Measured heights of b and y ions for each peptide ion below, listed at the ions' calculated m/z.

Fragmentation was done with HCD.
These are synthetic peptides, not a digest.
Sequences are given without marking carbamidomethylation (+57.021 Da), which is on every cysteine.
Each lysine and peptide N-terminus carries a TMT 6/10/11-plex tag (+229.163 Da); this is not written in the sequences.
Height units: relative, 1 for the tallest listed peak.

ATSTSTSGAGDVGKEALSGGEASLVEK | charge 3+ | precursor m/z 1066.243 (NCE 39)
x=301.2073 y=0.76 b1; x=376.2757 y=1.00 y1; x=402.2550 y=0.46 b2; x=489.2870 y=0.39 b3; x=505.3183 y=0.75 y2; x=590.3347 y=0.39 b4; x=604.3867 y=0.48 y3; x=677.3668 y=0.31 b5; x=717.4708 y=0.24 y4; x=778.4144 y=0.29 b6
x=804.5028 y=0.30 y5; x=839.9542 y=0.16 b14^2; x=865.4465 y=0.21 b7; x=875.5400 y=0.27 y6; x=904.4755 y=0.43 b15^2; x=922.4679 y=0.24 b8; x=939.9941 y=0.24 b16^2; x=967.0540 y=0.06 y15^2; x=993.5050 y=0.20 b9; x=996.5361 y=0.10 b17^2
x=1004.5825 y=0.06 y7; x=1016.5881 y=0.11 y16^2; x=1050.5265 y=0.12 b10; x=1061.6040 y=0.12 y8; x=1068.5629 y=0.09 b19^2; x=1097.0736 y=0.05 b20^2; x=1118.6255 y=0.27 y9; x=1161.5948 y=0.11 b21^2; x=1165.5535 y=0.71 b11; x=1197.1134 y=0.09 b22^2
x=1205.6575 y=0.39 y10; x=1240.6295 y=0.05 b23^2; x=1264.6218 y=0.13 b12; x=1318.7416 y=0.12 y11; x=1321.6433 y=0.10 b13; x=1346.7057 y=0.04 b25^2; x=1389.7787 y=0.16 y12; x=1518.8213 y=0.07 y13; x=1878.9810 y=0.05 b16

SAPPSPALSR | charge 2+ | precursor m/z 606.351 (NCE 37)
x=175.1190 y=0.35 y1; x=262.1510 y=0.05 y2; x=272.1661 y=0.01 y5^2; x=317.2022 y=0.52 b1; x=364.2085 y=0.02 y7^2; x=375.2350 y=0.03 y3; x=388.2393 y=0.78 b2; x=412.7349 y=0.11 y8^2; x=446.2722 y=0.01 y4; x=485.2921 y=0.07 b3
x=543.3250 y=0.12 y5; x=582.3448 y=0.02 b4; x=630.3569 y=0.04 y6; x=669.3769 y=0.40 b5; x=727.4097 y=0.25 y7; x=824.4625 y=1.00 y8; x=837.4668 y=0.27 b7; x=895.4996 y=0.31 y9; x=950.5508 y=0.10 b8

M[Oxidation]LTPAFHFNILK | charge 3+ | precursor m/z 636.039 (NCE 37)
x=376.2757 y=0.73 y1; x=377.2056 y=0.05 b1; x=489.3598 y=1.00 y2; x=490.2897 y=0.39 b2; x=500.8107 y=0.18 y6^2; x=522.2809 y=0.31 b7^2; x=574.3449 y=0.03 y7^2; x=591.3373 y=0.36 b3; x=595.8151 y=0.10 b8^2; x=602.4438 y=0.41 y3
x=652.8366 y=0.18 b9^2; x=658.3898 y=0.12 y9^2; x=708.9137 y=0.02 y10^2; x=709.3786 y=0.05 b10^2; x=716.4868 y=0.96 y4; x=759.4272 y=0.46 b5; x=863.5552 y=0.83 y5; x=906.4957 y=0.75 b6; x=1000.6141 y=0.09 y6; x=1043.5546 y=0.02 b7
x=1147.6825 y=0.02 y7; x=1315.7725 y=0.04 y9

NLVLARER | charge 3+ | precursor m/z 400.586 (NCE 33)
x=175.1190 y=0.36 y1; x=230.6350 y=0.01 y3^2; x=266.1535 y=0.06 y4^2; x=304.1616 y=0.10 y2; x=322.6956 y=0.09 y5^2; x=344.2131 y=0.44 b1; x=372.2298 y=0.07 y6^2; x=428.7718 y=0.12 y7^2; x=448.7976 y=0.16 b6^2; x=457.2972 y=1.00 b2
x=460.2627 y=0.02 y3; x=513.3189 y=0.16 b7^2; x=531.2997 y=0.07 y4; x=556.3656 y=0.34 b3; x=644.3839 y=0.08 y5; x=669.4497 y=0.05 b4; x=740.4868 y=0.01 b5; x=743.4523 y=0.02 y6